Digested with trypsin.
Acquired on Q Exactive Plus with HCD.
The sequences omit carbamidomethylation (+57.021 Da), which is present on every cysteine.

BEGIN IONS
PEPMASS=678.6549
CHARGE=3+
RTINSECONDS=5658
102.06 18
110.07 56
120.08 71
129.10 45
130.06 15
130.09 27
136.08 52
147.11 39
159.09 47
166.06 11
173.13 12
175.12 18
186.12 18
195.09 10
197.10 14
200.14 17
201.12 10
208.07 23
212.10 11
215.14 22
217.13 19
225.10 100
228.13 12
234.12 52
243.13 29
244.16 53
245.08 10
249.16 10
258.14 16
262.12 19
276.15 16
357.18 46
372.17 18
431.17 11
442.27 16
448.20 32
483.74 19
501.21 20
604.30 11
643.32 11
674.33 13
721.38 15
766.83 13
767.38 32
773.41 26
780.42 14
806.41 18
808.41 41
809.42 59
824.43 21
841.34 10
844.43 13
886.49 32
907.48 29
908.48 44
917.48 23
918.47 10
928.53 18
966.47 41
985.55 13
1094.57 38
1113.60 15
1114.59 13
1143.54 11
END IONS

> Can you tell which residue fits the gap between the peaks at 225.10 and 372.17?
The two peaks differ by 147.07; this matches phenylalanine (F), residue mass 147.07.

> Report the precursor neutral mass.
Taking the proton mass 1.00728 off the m/z and then multiplying by 3 gives 2032.943 Da.

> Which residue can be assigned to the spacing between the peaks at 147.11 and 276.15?
Gap of 129.04 observed, consistent with residue mass 129.04 for glutamate (E).

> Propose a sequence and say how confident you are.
{"SHFEPNEYIHYDLLEK": "99%"}

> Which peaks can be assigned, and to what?
225.10 (b2), 120.08 (imm. F), 110.07 (imm. H), 136.08 (imm. Y), 129.10 (y1-H2O), 147.11 (y1), 767.38 (y12(2+)), 130.09 (y1-NH3), 917.48 (y7), 501.21 (b4), 372.17 (b3), 102.06 (imm. E), 276.15 (y2), 197.10 (a2), 780.42 (y6), 766.83 (b12(2+)), 841.34 (b7)

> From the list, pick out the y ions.
y1, y2, y6, y7 and y12.